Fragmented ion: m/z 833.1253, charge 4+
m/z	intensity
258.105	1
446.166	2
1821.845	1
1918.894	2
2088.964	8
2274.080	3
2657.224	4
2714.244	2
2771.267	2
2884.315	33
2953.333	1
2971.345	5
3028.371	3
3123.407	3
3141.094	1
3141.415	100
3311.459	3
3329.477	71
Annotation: y(19) 1821.85 | y(20) +P 1918.89 | y(22) +P[Oxidation]G 2088.96 | y(24) +GK 2274.08 | y(28) 2657.22 | y(29) +G 2714.24 | y(30) +G 2771.27 | y(31) +P[Oxidation] 2884.32 | y(32) +S 2971.35 | y(33) +G 3028.37 | y(34) +P[Oxidation] 3141.42 | b(5) 446.17 | y(32)-H2O 2953.33 | y(34)-H2O 3123.41 | parent 3329.48
Candidate: GMP[Oxidation]GSP[Oxidation]GGPGNDGKP[Oxidation]GPP[Oxidation]GSQGESGRP[Oxidation]GPP[Oxidation]GPSGPR
Chance of being right: 30%
Observed mass: 3328.472 Da

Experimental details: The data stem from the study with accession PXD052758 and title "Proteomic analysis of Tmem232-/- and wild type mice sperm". Organism(s): Mus musculus. Conditions of this sample: material: sperm from caudal epididymis; time: 8 weeks old; multiplexed genotypes: Tmem232 knockout and wild type. Proteins were digested with trypsin. Data acquired on timsTOF Pro. Multiply charged fragments may be listed at their singly charged m/z, since the data were charge-deconvoluted.